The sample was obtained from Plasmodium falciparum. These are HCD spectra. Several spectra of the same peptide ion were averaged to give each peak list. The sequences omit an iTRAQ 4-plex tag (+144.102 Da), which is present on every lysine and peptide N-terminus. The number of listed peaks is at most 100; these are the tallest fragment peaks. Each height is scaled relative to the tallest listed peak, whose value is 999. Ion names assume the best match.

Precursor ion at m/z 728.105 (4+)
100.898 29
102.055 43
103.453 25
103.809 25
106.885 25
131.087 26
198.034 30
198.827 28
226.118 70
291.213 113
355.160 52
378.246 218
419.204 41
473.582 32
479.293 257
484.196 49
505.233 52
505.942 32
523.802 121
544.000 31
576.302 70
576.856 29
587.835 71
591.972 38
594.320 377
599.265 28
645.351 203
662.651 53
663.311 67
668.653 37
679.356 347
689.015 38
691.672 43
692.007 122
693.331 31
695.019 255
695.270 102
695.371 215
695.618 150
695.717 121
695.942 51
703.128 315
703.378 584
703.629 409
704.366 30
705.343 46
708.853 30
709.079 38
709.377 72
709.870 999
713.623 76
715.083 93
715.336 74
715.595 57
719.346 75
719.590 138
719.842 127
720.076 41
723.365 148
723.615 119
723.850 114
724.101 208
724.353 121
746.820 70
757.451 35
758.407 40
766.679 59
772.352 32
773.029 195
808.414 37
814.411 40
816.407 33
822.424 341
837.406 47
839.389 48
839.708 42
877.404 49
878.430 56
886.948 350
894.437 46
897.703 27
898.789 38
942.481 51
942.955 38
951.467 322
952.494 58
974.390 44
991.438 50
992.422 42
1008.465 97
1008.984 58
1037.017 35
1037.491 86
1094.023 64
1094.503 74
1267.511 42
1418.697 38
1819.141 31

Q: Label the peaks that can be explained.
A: 102.055: imm. E; 226.118: int. PQ; 291.213: y(1)+; 355.160: int. EPQ; 378.246: y(2)+; 419.204: y(6)++; 479.293: y(3)+; 484.196: int. EPQE; 523.802: b(7)++; 576.302: y(4)-H2O+; 587.835: b(8)++; 594.320: y(4)+; 645.351: b(9)++; 705.343: y(5)-H2O+; 709.870: b(10)++; 723.365: y(5)+; 723.850: precursor-NH3++++; 724.101: precursor-NH3++++ 13C; 724.353: precursor-NH3++++ 13C2; 758.407: b(11)++; 822.424: b(12)++; 837.406: y(6)+; 877.404: y(7)-NH3+; 878.430: b(13)-NH3++; 886.948: b(13)++; 894.437: y(7)+; 942.955: b(14)-NH3++; 951.467: b(14)++; 991.438: y(8)-NH3+; 1008.465: y(8)+; 1094.023: b(17)++

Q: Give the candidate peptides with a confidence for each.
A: TTELANKQDEPQEENGNEDTSK
Match confidence: very strong